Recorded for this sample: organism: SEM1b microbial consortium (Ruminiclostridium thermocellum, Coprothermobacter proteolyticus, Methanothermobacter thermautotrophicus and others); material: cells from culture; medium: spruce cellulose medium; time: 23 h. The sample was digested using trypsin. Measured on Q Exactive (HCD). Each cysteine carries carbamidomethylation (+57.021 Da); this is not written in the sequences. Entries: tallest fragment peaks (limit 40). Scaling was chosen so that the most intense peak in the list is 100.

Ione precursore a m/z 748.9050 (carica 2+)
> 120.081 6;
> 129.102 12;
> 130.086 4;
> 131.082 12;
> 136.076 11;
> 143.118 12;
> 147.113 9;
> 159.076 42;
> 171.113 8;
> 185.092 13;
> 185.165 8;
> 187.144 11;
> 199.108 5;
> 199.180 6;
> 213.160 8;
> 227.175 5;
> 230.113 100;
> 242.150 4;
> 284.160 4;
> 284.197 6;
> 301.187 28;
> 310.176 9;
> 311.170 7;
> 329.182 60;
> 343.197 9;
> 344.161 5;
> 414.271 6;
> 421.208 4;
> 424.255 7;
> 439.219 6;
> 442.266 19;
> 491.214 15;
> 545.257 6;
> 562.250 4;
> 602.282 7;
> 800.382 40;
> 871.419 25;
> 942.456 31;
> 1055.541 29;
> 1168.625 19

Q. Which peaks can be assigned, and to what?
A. y1-H2O = 129.10, y1-NH3 = 130.09, a2 = 131.08, immonium Y = 136.08, int. GI-CO = 143.12, y1 = 147.11, b2 = 159.08, int. GI = 171.11, int. PT = 199.11, int. II-CO = 199.18, int. II = 227.18, int. AGI = 242.15, int. GII = 284.20, a4 = 301.19, y2 = 310.18, b4-H2O = 311.17, b4 = 329.18, a5 = 414.27, y3-H2O = 421.21, b5-H2O = 424.26, y3 = 439.22, b5 = 442.27, int. PTYE = 491.21, y4 = 602.28, y6 = 800.38, y7 = 871.42, y8 = 942.46, y9 = 1055.54, y10 = 1168.63

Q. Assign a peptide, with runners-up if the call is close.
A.
  SAGIIIAAPTYEYK, 99%